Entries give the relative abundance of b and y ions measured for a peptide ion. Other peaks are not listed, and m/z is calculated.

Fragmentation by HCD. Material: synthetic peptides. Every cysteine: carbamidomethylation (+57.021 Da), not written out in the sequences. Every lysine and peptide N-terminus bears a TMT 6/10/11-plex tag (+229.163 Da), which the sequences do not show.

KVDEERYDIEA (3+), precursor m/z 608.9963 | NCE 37
219.098	3	y2
294.218	24	b1++
343.752	14	b2++
401.265	100	b3++
465.787	35	b4++
530.308	30	b5++
587.428	3	b1
747.404	38	b8++
766.373	11	y6
801.523	3	b3
803.946	5	b9++
868.467	3	b10++
895.416	16	y7
1024.458	27	y8
1139.485	8	y9
1238.554	8	y10

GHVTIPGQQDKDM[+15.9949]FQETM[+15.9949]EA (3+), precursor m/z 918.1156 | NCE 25
219.098	2	y2
312.687	7	b4++
366.133	32	y3
369.229	7	b5++
424.251	5	b2
467.181	25	y4
510.295	7	b8++
523.319	12	b3
574.325	7	b9++
596.223	5	y5
624.367	20	b4
631.838	3	b10++
724.282	7	y6
737.451	100	b5
810.467	23	b11++
867.981	30	b12++
871.350	3	y7
941.498	25	b13++
1008.448	40	y15++
1015.032	38	b14++
1019.584	7	b8
1079.062	55	b15++
1143.583	53	b16++
1147.642	3	b9
1194.107	27	b17++
1262.669	5	b10
1267.625	7	b18++

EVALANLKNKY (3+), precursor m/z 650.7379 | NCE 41
359.213	100	b1
458.281	64	b2
505.824	6	y4++
529.318	93	b3
539.339	24	y2
562.366	9	y5++
619.387	11	y6++
642.402	71	b4
649.416	15	b8++
653.382	48	y3
654.906	14	y7++
706.437	13	b9++
711.448	13	y8++
713.440	50	b5
746.966	24	y9++
796.500	17	y10++
827.482	47	b6
940.567	26	b7
1010.640	19	y4
1123.724	8	y5
1237.767	14	y6
1308.804	13	y7
1421.888	7	y8
1492.925	4	y9

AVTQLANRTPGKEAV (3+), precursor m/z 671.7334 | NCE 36
301.207	75	b1
400.276	50	b2
501.323	25	b3
543.827	25	y8++
629.382	75	b4
636.367	12	y10++
641.377	25	b10++
742.466	50	b5
807.462	50	y13++
856.996	38	y14++
930.546	100	y7

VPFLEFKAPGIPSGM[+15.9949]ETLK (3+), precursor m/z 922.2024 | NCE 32
329.239	100	b1
376.276	16	y1
489.360	5	y2
554.299	16	y8++
573.360	3	b3
590.407	8	y3
660.410	16	b7++
686.444	3	b4
687.879	8	y11++
695.929	37	b8++
719.450	3	y4
772.966	16	b10++
829.508	47	b11++
975.560	3	y14++
1107.592	18	y8
1218.684	21	y18++
1374.750	5	y11
1390.850	3	b8

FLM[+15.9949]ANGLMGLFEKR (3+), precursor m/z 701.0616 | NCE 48
175.119	55	y1
266.692	33	y2++
331.213	4	y3++
377.239	100	b1
404.748	5	y4++
461.290	2	y5++
489.800	6	y6++
490.323	62	b2
532.377	25	y2
555.321	8	y7++
611.863	3	y8++
637.358	12	b3
640.373	3	y9++
661.419	5	y3
697.395	4	y10++
708.395	3	b4
732.913	6	y11++
808.488	7	y4
879.460	5	b6
921.572	4	y5
978.593	12	y6
1109.634	14	y7
1123.584	3	b8
1222.718	3	y8
1279.739	5	y9
1393.782	3	y10
1464.819	2	y11

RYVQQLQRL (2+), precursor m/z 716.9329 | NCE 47
132.102	12	y1
288.203	28	y2
386.271	74	b1
388.734	71	b4++
416.262	34	y3
452.764	100	b5++
509.306	22	b6++
529.346	13	y4
549.335	14	b2
573.335	21	b7++
648.403	39	b3
651.386	5	b8++
657.404	12	y5
776.462	73	b4
785.463	12	y6
884.531	14	y7
904.520	40	b5
1017.604	11	b6
1047.595	23	y8